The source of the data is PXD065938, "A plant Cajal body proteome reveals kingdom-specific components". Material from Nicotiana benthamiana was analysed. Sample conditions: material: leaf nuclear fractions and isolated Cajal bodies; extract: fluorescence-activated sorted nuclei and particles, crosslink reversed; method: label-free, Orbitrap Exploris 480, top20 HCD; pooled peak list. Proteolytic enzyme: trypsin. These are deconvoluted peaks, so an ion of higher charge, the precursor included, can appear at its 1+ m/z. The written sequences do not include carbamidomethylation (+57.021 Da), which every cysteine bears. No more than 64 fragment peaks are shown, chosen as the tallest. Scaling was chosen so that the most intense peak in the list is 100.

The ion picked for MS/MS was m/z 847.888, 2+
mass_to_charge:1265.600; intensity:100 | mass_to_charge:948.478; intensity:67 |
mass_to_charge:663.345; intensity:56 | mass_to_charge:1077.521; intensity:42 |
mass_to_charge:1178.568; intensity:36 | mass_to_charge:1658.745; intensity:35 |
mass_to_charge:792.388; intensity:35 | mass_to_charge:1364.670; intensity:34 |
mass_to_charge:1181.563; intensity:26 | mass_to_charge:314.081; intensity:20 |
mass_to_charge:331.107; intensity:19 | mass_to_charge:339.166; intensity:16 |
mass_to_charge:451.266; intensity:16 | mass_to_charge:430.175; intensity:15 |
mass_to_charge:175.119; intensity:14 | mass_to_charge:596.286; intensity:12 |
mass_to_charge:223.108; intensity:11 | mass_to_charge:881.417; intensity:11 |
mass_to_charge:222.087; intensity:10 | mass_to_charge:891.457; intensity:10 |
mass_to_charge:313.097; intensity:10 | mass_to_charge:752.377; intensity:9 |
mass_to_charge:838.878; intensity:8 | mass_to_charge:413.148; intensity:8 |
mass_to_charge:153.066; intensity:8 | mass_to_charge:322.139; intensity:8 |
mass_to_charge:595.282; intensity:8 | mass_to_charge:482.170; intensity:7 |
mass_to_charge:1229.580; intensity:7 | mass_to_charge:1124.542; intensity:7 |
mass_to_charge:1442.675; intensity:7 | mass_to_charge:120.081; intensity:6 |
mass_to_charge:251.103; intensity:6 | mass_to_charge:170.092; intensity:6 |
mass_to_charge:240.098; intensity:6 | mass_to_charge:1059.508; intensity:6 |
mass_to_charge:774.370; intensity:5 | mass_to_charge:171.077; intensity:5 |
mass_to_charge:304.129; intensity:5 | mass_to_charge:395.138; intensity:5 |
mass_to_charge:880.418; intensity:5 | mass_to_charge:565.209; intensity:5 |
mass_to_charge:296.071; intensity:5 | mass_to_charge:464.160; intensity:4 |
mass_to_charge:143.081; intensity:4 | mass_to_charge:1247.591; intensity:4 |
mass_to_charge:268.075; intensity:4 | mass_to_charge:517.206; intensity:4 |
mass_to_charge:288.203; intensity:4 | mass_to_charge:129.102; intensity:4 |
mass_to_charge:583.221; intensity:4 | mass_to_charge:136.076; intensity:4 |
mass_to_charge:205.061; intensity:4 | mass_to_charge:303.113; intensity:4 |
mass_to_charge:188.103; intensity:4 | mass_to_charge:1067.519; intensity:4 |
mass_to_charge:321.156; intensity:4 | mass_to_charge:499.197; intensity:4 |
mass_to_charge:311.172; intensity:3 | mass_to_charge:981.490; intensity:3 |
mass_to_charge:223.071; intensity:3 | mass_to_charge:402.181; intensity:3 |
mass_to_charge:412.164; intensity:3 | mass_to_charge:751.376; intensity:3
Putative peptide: (ac)-QCVSTEGVEPDYIR (confidence 80%)
Explained peaks: 175.119: y1; 288.203: y2; 451.266: y3; 663.345: y5; 792.388: y6; 891.457: y7; 948.478: y8; 1077.521: y9; 1178.568: y10; 1265.600: y11; 1364.670: y12; 171.077: b1; 331.107: b2; 430.175: b3; 517.206: b4; 774.370: y6-H2O; 1059.508: y9-H2O; 1247.591: y11-H2O; 313.097: b2-H2O; 314.081: b2-NH3; 412.164: b3-H2O; 413.148: b3-NH3; 499.197: b4-H2O; 143.081: a1; 303.113: a2; 402.181: a3; 838.878: prec-H2O++; 136.076: imm. Y